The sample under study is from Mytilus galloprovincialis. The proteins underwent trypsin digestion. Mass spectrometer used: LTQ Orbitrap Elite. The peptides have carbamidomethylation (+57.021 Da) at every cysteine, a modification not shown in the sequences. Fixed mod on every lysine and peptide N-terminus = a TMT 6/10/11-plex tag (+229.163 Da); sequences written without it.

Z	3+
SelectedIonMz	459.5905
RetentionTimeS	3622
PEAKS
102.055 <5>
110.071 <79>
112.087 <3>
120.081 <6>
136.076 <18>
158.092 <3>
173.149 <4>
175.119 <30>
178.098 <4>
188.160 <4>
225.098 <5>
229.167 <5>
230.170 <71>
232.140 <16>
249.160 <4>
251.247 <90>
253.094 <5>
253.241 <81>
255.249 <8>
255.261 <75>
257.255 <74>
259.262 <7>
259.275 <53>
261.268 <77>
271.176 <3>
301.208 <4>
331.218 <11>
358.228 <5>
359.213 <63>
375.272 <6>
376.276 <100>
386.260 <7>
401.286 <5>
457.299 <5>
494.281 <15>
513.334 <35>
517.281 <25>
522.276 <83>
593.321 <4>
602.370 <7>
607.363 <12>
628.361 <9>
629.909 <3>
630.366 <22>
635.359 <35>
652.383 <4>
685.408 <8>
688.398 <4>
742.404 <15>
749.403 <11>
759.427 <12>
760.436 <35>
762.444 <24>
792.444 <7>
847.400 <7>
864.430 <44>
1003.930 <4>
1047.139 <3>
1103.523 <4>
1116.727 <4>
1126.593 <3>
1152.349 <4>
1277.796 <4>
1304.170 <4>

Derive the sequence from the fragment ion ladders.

Neutral mass 1375.750 Da (precursor m/z 459.5905, 3+).

y series, read from the C-terminus, starting from water plus a proton (19.018):
y1 376.276: +357.258 = K(+229.16)
y2 513.334: +137.058 = H
y3 628.361: +115.027 = D
y4 742.404: +114.043 = N
Subtract the last y ion from the whole peptide (MH+): 634.35 = an open gap

b series (read from the N-terminus; start 1.007, a proton):
b1 359.213: +358.206 = E with the terminal +229.16
b2 522.276: +163.063 = Y
b3 635.359: +113.083 = L/I
b4 749.403: +114.044 = N
b5 864.430: +115.027 = D
From: last b ion; to: whole peptide (MH+ - H2O); difference: 494.32 = a gap, perhaps H + K(+229.16)

matched_peptide = EYLNDHK; calculated_mass = 1375.750 Da. Note that the steps do not separate L from I.

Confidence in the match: 99%
Fragment assignments:
| m/z | ion |
|---|---|
| 376.276 | y1 |
| 522.276 | b2 |
| 110.071 | imm. H |
| 230.170 | whole tag |
| 359.213 | b1 |
| 864.430 | b5 |
| 513.334 | y2 |
| 635.359 | b3 |
| 136.076 | imm. Y |
| 742.404 | y4 |
| 494.281 | a2 |
| 607.363 | a3 |
| 749.403 | b4 |
| 331.218 | a1 |
| 628.361 | y3 |
| 847.400 | b5-17 |
| 102.055 | imm. E |